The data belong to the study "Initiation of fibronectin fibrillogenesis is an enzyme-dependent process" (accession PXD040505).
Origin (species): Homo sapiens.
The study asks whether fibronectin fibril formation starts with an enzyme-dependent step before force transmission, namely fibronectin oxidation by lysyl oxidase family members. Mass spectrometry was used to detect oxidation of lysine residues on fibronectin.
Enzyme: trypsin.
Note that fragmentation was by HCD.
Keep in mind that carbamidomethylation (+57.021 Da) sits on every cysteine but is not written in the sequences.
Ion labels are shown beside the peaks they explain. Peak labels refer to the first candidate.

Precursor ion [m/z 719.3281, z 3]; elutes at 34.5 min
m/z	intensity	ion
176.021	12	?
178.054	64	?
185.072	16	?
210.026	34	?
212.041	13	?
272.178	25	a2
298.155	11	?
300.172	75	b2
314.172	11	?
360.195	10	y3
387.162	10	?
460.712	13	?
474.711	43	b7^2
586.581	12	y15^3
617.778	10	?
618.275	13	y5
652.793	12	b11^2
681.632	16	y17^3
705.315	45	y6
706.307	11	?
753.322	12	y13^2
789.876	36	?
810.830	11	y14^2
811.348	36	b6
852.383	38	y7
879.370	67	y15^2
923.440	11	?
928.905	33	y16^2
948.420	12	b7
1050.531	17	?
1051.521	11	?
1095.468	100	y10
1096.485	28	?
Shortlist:
- IWVHN(+0.98)CHIGDAFSEEANR	high
Modifications: deamidation on N5
Molecular formula: C93H134N28O30S
Calculated monoisotopic mass: 2154.9541 Da
Precursor error: +3.9 ppm
Share of listed intensity explained: 64%
Cleavages seen: 12 of 17
Species: Homo sapiens
Stretches of unproven order: G9-A11, A16-R18